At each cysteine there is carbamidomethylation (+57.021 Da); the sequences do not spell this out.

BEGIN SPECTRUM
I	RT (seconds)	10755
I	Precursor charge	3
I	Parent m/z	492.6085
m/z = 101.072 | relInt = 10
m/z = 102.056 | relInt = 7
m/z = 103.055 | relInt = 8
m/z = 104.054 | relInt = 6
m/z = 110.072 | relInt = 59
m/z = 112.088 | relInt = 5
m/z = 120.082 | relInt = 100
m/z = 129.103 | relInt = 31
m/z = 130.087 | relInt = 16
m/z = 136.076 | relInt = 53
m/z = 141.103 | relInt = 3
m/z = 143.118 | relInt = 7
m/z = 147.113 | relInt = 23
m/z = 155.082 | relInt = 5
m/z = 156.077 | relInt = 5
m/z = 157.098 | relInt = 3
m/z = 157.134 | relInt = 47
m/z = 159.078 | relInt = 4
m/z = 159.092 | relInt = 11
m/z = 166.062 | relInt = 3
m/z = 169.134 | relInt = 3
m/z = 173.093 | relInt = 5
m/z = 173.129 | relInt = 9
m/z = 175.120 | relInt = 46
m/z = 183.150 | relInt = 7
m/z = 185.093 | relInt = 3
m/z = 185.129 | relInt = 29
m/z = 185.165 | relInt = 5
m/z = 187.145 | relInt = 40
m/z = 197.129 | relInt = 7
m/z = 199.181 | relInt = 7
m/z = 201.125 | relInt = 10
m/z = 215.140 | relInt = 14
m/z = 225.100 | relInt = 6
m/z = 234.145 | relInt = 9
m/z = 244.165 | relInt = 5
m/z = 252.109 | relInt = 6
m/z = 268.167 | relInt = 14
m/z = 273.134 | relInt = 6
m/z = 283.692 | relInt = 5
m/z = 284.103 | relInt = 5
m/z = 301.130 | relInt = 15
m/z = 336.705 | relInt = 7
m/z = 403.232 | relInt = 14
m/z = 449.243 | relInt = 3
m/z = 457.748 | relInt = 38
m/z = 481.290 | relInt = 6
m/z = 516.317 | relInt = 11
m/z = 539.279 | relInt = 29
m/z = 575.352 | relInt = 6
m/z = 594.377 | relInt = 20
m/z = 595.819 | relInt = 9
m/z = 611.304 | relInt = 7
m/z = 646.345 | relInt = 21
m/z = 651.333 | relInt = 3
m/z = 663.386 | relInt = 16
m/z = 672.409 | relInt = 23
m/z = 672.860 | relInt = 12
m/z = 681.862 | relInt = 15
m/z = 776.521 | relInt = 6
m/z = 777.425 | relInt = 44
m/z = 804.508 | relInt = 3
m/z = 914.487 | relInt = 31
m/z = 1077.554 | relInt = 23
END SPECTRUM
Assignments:
- imm. H, 110.072
- imm. R-NH3, 112.088
- imm. F, 120.082
- imm. Y, 136.076
- internal-AT-H2O, 155.082
- a2, 157.134
- internal-AT, 173.093
- y1, 175.120
- b2, 185.129
- internal-TI-CO, 187.145
- internal-TI-H2O, 197.129
- internal-TI, 215.140
- internal-HN, 252.109
- b3-H2O, 268.167
- internal-YH-CO, 273.134
- internal-YH, 301.130
- y3, 403.232
- internal-ATIY, 449.243
- y7 2+, 457.748
- y4, 516.317
- y8 2+, 539.279
- y9 2+, 595.819
- y10 2+, 646.345
- y5, 663.386
- y11-H2O 2+, 672.860
- y11 2+, 681.862
- y6, 777.425
- y7, 914.487
- y8, 1077.554
Candidate: LATIYHNFLLDR, probability 99%
Modifications: none
Calculated monoisotopic mass: 1474.7932 Da
Explained intensity: 71%
Backbone bonds with an ion: 10 of 11
Source protein: SH3 domain and tetratricopeptide repeat-containing protein 1 (SH3TC1, Q8TE82)
Protein positions: 1283-1294
Order not shown by the fragments: L10-D11

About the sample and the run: Sample organism: Homo sapiens. Sample details: material: cell line; strain: TYKNU. Peptides were generated by digestion with trypsin. Which fragmentation method? HCD.